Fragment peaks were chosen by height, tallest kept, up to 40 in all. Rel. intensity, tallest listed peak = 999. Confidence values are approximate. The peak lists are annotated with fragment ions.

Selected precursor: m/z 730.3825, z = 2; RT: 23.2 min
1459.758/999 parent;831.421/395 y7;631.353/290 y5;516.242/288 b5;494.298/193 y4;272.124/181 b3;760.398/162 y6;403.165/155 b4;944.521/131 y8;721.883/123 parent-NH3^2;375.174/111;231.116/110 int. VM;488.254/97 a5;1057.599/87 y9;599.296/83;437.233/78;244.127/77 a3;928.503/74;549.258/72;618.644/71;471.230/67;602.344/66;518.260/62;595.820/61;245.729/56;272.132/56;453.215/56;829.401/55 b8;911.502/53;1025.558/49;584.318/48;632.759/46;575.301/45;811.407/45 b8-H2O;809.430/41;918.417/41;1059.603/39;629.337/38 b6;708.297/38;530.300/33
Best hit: GDVMLLAEHFLSK [confident, 99%]
Mods: none; Theoretical neutral mass: 1458.7541 Da; Share of listed intensity explained: 72%

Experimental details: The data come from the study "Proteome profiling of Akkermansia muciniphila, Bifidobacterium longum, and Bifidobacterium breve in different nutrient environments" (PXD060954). The specimen is from Akkermansia muciniphila ATCC BAA-835. Sample conditions: strain: ATCC BAA-835; treatment: monoculture; medium: BHI base medium; material: cell pellet; time: 24 h. The proteins had been digested by trypsin. Instrument = timsTOF Pro.